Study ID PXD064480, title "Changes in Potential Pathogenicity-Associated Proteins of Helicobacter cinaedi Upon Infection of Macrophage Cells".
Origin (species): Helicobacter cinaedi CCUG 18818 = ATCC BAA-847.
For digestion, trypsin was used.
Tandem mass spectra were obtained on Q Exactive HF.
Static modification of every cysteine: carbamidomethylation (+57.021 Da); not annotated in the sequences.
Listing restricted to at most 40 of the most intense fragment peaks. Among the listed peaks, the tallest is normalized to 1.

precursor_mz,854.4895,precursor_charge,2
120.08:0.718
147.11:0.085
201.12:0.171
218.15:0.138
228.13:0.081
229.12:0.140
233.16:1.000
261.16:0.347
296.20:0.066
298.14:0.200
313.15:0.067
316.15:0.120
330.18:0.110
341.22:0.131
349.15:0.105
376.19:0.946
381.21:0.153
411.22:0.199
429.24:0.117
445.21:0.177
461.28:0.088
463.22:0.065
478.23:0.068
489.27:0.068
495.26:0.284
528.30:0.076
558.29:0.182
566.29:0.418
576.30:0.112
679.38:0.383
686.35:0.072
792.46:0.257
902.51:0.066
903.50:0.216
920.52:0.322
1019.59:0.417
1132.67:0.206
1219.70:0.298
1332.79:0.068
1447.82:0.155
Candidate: FIDLSLVQILANYAK - almost certain, 99%
Modifications: none
Formula: C81H130N18O22
Calculated mass: 1706.9607 Da
Precursor error: +2.2 ppm
Matched intensity: 90%
Bond coverage: 13 of 14
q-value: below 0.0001
Protein match: YGGT family protein (HCBAA847_0429, A0AAI8QFJ8)
Protein positions: 81-95
Protein's organism: Helicobacter cinaedi
Stretches of unproven order: F1-I2
Labelled peaks:
m/z 120.08: Imm-F
m/z 147.11: y1
m/z 201.12: y2-NH3
m/z 218.15: y2
m/z 228.13: internal VQ
m/z 229.12: internal ID
m/z 233.16: a2
m/z 261.16: b2
m/z 298.14: internal DLS-H2O
m/z 316.15: internal DLS
m/z 341.22: internal LVQ
m/z 349.15: internal ANY
m/z 376.19: b3
m/z 381.21: y3
m/z 429.24: internal IDLS
m/z 461.28: a4
m/z 478.23: y4-NH3
m/z 489.27: b4
m/z 495.26: y4
m/z 558.29: b5-H2O
m/z 566.29: y5
m/z 576.30: b5
m/z 679.38: y6
m/z 792.46: y7
m/z 903.50: y8-NH3
m/z 920.52: y8
m/z 1019.59: y9
m/z 1132.67: y10
m/z 1219.70: y11
m/z 1332.79: y12
m/z 1447.82: y13